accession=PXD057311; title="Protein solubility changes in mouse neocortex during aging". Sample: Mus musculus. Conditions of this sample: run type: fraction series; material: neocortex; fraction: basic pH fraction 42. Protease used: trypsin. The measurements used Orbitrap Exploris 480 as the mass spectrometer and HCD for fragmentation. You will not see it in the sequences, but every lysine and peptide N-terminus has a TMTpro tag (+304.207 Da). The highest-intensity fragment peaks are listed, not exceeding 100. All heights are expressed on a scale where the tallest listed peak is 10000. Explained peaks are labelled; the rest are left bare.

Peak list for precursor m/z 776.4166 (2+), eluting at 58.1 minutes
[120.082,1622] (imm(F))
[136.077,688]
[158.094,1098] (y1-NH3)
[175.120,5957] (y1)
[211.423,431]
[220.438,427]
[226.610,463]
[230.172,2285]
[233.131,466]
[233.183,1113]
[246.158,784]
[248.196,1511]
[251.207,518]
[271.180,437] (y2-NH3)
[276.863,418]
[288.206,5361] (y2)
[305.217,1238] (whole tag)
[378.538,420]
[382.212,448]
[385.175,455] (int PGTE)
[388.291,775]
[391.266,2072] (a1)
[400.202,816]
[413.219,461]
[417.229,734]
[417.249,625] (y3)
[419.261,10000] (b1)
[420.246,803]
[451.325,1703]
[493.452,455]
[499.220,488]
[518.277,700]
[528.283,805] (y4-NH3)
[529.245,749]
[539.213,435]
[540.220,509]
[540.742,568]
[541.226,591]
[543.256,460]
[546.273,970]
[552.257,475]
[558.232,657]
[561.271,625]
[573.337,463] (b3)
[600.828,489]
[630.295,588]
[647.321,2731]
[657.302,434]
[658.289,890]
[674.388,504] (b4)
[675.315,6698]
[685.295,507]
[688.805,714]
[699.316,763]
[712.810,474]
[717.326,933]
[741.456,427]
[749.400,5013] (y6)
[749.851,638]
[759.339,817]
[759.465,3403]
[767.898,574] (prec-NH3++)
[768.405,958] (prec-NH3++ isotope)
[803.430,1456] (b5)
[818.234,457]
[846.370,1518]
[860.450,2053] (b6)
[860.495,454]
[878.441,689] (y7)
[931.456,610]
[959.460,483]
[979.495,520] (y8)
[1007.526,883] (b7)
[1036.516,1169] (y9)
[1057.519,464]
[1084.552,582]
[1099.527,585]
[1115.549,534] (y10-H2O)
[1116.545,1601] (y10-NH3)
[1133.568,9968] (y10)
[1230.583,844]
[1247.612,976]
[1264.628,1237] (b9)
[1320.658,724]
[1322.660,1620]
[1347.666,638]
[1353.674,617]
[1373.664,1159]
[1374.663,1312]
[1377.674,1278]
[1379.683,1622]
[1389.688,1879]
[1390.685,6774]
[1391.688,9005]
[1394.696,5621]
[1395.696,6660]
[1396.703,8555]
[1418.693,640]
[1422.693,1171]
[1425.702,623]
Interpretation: NPGTEGFQEIR
Confidence: 0.99
PTMs: only the fixed ones
Calculated monoisotopic mass: 1550.8014 Da
Intensity explained: 36%
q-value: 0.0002
From protein: Protein unc-79 homolog (Unc79, Q0KK59)
Species: Mus musculus
Precursor neutral mass: 1550.819 Da